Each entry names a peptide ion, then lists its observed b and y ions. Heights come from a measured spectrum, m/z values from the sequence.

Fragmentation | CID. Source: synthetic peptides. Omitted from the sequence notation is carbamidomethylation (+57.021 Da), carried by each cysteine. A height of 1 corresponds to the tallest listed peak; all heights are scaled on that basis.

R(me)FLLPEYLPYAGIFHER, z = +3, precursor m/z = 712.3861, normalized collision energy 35
304.162,0.03 "y2"
318.192,0.02 "b2"
351.190,0.01 "y5²⁺"
379.701,0.03 "y6²⁺"
385.732,0.02 "b6²⁺"
415.219,0.05 "y7²⁺"
441.220,0.06 "y3"
467.263,0.21 "b7²⁺"
496.751,0.03 "y8²⁺"
523.805,0.10 "b8²⁺"
544.361,0.13 "b4"
545.277,1.00 "y9²⁺"
572.332,0.08 "b9²⁺"
588.289,0.20 "y4"
601.819,0.23 "y10²⁺"
641.413,0.01 "b5"
653.863,0.06 "b10²⁺"
683.351,0.03 "y11²⁺"
689.382,0.10 "b11²⁺"
701.373,0.06 "y5"
717.893,0.02 "b12²⁺"
758.394,0.41 "y6"
770.456,0.35 "b6"
774.435,0.05 "b13²⁺"
796.399,0.03 "y13²⁺"
829.432,0.24 "y7"
847.969,0.01 "b14²⁺"
909.483,0.03 "y15²⁺"
916.498,0.07 "b15²⁺"
933.519,0.45 "b7"
981.020,0.06 "b16²⁺"
983.017,0.01 "y16²⁺"
992.495,0.12 "y8"
1046.603,0.87 "b8"
1089.548,0.90 "y9"
1202.632,0.02 "y10"
1306.719,0.02 "b10"
1377.757,0.01 "b11"
1434.778,0.01 "b12"

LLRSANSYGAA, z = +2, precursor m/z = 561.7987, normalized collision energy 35
218.114,0.05 "y3"
227.175,0.02 "b2"
381.177,0.07 "y4"
383.277,0.10 "b3"
453.246,0.02 "b8²⁺"
468.209,0.09 "y5"
470.309,0.01 "b4"
481.756,0.14 "b9²⁺"
505.257,0.02 "y10²⁺"
517.275,1.00 "b10²⁺"
541.346,0.07 "b5"
582.252,0.03 "y6"
655.389,0.13 "b6"
740.321,0.06 "y8"
742.421,0.13 "b7"
896.422,0.07 "y9"
905.484,0.34 "b8"
962.505,0.16 "b9"
1033.542,0.02 "b10"

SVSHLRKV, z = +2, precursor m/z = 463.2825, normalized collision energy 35
187.108,0.07 "b2"
246.181,0.04 "y2"
274.140,0.02 "b3"
326.716,0.21 "y5²⁺"
340.696,0.01 "b6²⁺"
370.232,1.00 "y6²⁺"
402.282,0.11 "y3"
404.743,0.46 "b7²⁺"
411.199,0.06 "b4"
419.767,0.06 "y7²⁺"
515.366,0.20 "y4"
524.283,0.04 "b5"
652.425,0.12 "y5"
680.384,0.06 "b6"
739.457,0.32 "y6"

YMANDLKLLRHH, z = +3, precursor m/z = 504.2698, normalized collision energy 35
156.077,0.04 "y1"
295.111,0.07 "b2"
338.206,0.01 "y5²⁺"
366.148,0.02 "b3"
402.254,0.01 "y6²⁺"
449.237,0.02 "y3"
458.796,0.17 "y7²⁺"
475.244,0.01 "b8²⁺"
480.191,0.02 "b4"
516.309,0.02 "y8²⁺"
531.786,0.01 "b9²⁺"
562.321,0.02 "y4"
573.331,0.07 "y9²⁺"
595.218,0.03 "b5"
608.849,0.98 "y10²⁺"
609.837,1.00 "b10²⁺"
674.369,0.35 "y11²⁺"
675.405,0.07 "y5"
678.366,0.19 "b11²⁺"

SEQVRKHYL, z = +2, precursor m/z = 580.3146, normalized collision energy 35
217.082,0.04 "b2"
295.165,0.22 "y2"
300.659,0.22 "b5²⁺"
345.140,0.05 "b3"
432.224,0.38 "y3"
433.236,0.19 "b7²⁺"
444.209,0.02 "b4"
472.277,0.36 "y7²⁺"
514.767,1.00 "b8²⁺"
536.799,0.02 "y8²⁺"
560.319,0.07 "y4"
600.310,0.12 "b5"
716.420,0.10 "y5"
728.405,0.84 "b6"
815.489,0.07 "y6"
865.464,0.29 "b7"
943.547,0.05 "y7"

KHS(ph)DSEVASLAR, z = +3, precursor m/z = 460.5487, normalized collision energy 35
175.119,0.04 "y1"
180.124,0.01 "y3²⁺"
217.083,0.02 "b3²⁺"
223.640,0.03 "y4²⁺"
246.156,0.11 "y2"
259.158,0.06 "y5²⁺"
266.161,0.01 "b2"
274.597,0.03 "b4²⁺"
308.692,0.07 "y6²⁺"
318.113,0.04 "b5²⁺"
359.240,0.19 "y3"
373.214,0.14 "y7²⁺"
382.634,0.27 "b6²⁺"
416.730,0.05 "y8²⁺"
432.168,1.00 "b7²⁺"
433.160,0.10 "b3"
446.272,0.63 "y4"
467.687,0.06 "b8²⁺"
511.203,0.07 "b9²⁺"
517.309,0.67 "y5"
548.186,0.04 "b4"
567.745,0.07 "b10²⁺"
603.264,0.03 "b11²⁺"
616.378,0.16 "y6"
626.272,0.03 "y11²⁺"
635.219,0.01 "b5"
745.420,0.02 "y7"
764.261,0.11 "b6"
863.329,0.05 "b7"
934.367,0.01 "b8"

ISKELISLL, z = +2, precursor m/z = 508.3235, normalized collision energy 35
201.123,0.41 "b2"
245.186,0.13 "y2"
329.218,0.04 "b3"
332.218,0.34 "y3"
386.234,0.04 "b7²⁺"
408.265,0.02 "y7²⁺"
442.776,0.49 "b8²⁺"
445.302,0.27 "y4"
451.781,0.04 "y8²⁺"
458.261,0.09 "b4"
558.386,0.03 "y5"
571.345,0.35 "b5"
684.429,1.00 "b6"
687.429,0.05 "y6"
771.461,0.39 "b7"
815.524,0.22 "y7"
884.545,0.43 "b8"
902.556,0.16 "y8"

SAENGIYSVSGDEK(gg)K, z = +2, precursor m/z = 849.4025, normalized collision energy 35
389.251,0.09 "y2"
438.725,0.03 "y7²⁺"
459.183,0.05 "b5"
482.241,0.05 "y8²⁺"
518.293,0.20 "y3"
572.267,0.14 "b6"
620.314,0.01 "y10²⁺"
633.320,0.09 "y4"
648.825,0.05 "y11²⁺"
690.342,0.37 "y5"
705.847,0.13 "y12²⁺"
735.331,0.15 "b7"
770.368,0.18 "y13²⁺"
776.350,0.36 "b14²⁺"
777.374,0.89 "y6"
805.886,0.05 "y14²⁺"
822.363,0.18 "b8"
876.442,0.24 "y7"
921.431,0.06 "b9"
963.474,0.65 "y8"
1008.463,0.05 "b10"
1065.485,0.01 "b11"
1126.537,1.00 "y9"
1180.512,0.17 "b12"
1239.622,0.08 "y10"
1296.643,0.11 "y11"
1309.554,0.04 "b13"
1410.686,0.04 "y12"
1551.692,0.06 "b14"

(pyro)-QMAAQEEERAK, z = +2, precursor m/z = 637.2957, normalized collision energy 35
218.150,0.04 "y2"
243.080,0.06 "b2"
314.117,0.68 "b3"
374.251,0.39 "y3"
385.154,0.48 "b4"
445.222,0.16 "y7²⁺"
480.741,0.44 "y8²⁺"
503.294,0.55 "y4"
513.213,0.15 "b5"
516.259,0.39 "y9²⁺"
528.724,0.04 "b9²⁺"
564.243,0.01 "b10²⁺"
581.780,0.03 "y10²⁺"
632.336,0.20 "y5"
642.255,0.08 "b6"
761.379,1.00 "y6"
771.298,0.05 "b7"
889.437,0.39 "y7"
900.340,0.02 "b8"
960.474,0.08 "y8"
1031.512,0.03 "y9"
1056.442,0.22 "b9"
1127.479,0.31 "b10"

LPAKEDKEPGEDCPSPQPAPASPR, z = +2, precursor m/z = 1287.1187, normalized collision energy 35
410.276,0.02 "b4"
527.294,0.07 "y5"
539.319,0.03 "b5"
598.331,0.01 "y6"
654.346,0.17 "b6"
655.317,0.03 "b12²⁺"
695.383,0.14 "y7"
782.441,0.08 "b7"
783.354,0.03 "y15²⁺"
823.442,0.01 "y8"
831.881,0.02 "y16²⁺"
875.901,0.05 "b16²⁺"
911.483,0.21 "b8"
920.495,0.17 "y9"
960.449,0.04 "y18²⁺"
1007.527,0.03 "y10"
1008.536,0.03 "b9"
1017.963,0.02 "y19²⁺"
1082.484,0.02 "y20²⁺"
1104.580,0.20 "y11"
1146.532,0.21 "y21²⁺"
1182.050,0.19 "y22²⁺"
1194.600,0.07 "b11"
1200.063,0.01 "b23²⁺"
1230.577,0.06 "y23²⁺"
1264.610,0.78 "y12"
1309.627,0.36 "b12"
1379.637,0.13 "y13"
1469.658,0.05 "b13"
1508.680,0.03 "y14"
1565.701,0.05 "y15"
1566.710,0.03 "b14"
1653.742,0.04 "b15"
1662.754,1.00 "y16"
1791.797,0.12 "y17"
1878.854,0.08 "b17"
1919.892,0.21 "y18"

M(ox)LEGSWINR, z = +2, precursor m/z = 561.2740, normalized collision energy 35
175.119,0.03 "y1"
261.127,0.37 "b2"
289.162,0.23 "y2"
390.169,0.48 "b3"
402.246,0.27 "y3"
431.214,0.02 "y7²⁺"
447.191,0.05 "b4"
534.223,0.08 "b5"
588.325,0.23 "y4"
675.357,0.15 "y5"
720.302,0.07 "b6"
732.379,1.00 "y6"
833.386,0.12 "b7"
861.421,0.94 "y7"
947.429,0.05 "b8"
974.505,0.05 "y8"

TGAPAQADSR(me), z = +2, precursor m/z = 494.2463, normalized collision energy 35
159.076,0.03 "b2"
230.114,0.06 "b3"
276.167,0.10 "y2"
379.693,1.00 "y7²⁺"
391.194,0.02 "y3"
398.203,0.02 "b5"
415.212,0.18 "y8²⁺"
443.723,0.02 "y9²⁺"
462.231,0.05 "y4"
526.262,0.02 "b6"
590.289,0.04 "y5"
597.299,0.01 "b7"
661.326,0.02 "y6"
712.326,0.06 "b8"
758.379,0.25 "y7"